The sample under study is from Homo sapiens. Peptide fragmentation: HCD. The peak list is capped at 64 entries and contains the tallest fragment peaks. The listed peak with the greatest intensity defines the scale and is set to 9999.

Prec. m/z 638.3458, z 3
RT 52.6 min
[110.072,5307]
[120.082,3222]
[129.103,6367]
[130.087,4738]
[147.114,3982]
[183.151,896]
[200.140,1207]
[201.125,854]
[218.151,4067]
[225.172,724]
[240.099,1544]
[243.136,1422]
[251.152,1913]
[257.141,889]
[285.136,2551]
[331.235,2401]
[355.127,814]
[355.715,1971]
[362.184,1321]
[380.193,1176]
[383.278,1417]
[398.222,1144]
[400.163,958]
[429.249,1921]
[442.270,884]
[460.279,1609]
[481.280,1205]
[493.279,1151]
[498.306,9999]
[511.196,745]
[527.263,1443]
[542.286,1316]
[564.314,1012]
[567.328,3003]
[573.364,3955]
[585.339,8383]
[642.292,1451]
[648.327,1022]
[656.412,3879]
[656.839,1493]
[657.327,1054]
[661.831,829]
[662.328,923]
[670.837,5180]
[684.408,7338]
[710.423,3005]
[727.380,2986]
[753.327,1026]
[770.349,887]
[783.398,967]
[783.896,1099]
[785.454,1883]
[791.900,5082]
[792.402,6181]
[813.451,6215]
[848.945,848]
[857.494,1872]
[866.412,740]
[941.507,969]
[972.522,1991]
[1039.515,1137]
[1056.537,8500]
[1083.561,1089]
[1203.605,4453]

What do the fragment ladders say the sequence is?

At charge 3+, a precursor m/z of 638.3458 gives a neutral mass of 1912.016 Da.

The y series is read from the C-terminus and starts from water plus a proton (19.018):
y1 147.114: +128.096 = K
y2 218.151: +71.037 = A
y3 331.235: +113.084 = L/I
y4 460.279: +129.044 = E
y5 573.364: +113.085 = L/I
y6 710.423: +137.059 = H
y7 857.494: +147.071 = F
y8 972.522: +115.028 = D
Interval from the last y ion to the full peptide (MH+): 940.50 = a stretch of undetermined residues

The b ladder begins at 1.007 (a proton) and is read from the N-terminus:
b ion 383.278: +382.271 = a stretch of undetermined residues
b ion 498.306: +115.028 = D
b ion 585.339: +87.033 = S
b ion 684.408: +99.069 = V
b ion 813.451: +129.043 = E
b ion 941.507: +128.056 = Q
b ion 1056.537: +115.030 = D
b ion 1203.605: +147.068 = F

Together the steps give (382.271 Da)DSVEQDFHLELAK, with each open stretch written as its mass. Read L as L or I.

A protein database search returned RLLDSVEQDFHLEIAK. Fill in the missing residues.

Gap 382.271 -> RLL (382.269)
Its calculated mass is 1912.005 Da, and the precursor gives 1912.016.

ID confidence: 0.99
Interpreted peaks: {"147.114": "y1", "218.151": "y2", "331.235": "y3", "460.279": "y4", "573.364": "y5", "710.423": "y6", "355.715": "y6++", "857.494": "y7", "429.249": "y7++", "972.522": "y8", "383.278": "b3", "498.306": "b4", "585.339": "b5", "684.408": "b6", "813.451": "b7", "941.507": "b8", "1056.537": "b9", "1203.605": "b10", "670.837": "b11++", "727.380": "b12++", "791.900": "b13++", "129.103": "y1-H2O", "130.087": "y1-NH3", "200.140": "y2-H2O", "201.125": "y2-NH3", "442.270": "y4-H2O", "1083.561": "y9-NH3", "481.280": "b4-NH3", "567.328": "b5-H2O", "398.222": "b7-H2O++", "1039.515": "b9-NH3", "661.831": "b11-H2O++", "662.328": "b11-NH3++", "656.412": "a6", "785.454": "a7", "243.136": "int. LE", "251.152": "int. HL", "257.141": "int. FH-CO", "285.136": "int. FH", "362.184": "int. HLE-H2O", "380.193": "int. HLE", "400.163": "int. DFH", "493.279": "int. HLEI", "527.263": "int. FHLE", "110.072": "immonium H", "120.082": "immonium F", "792.402": "b13++ M+1"}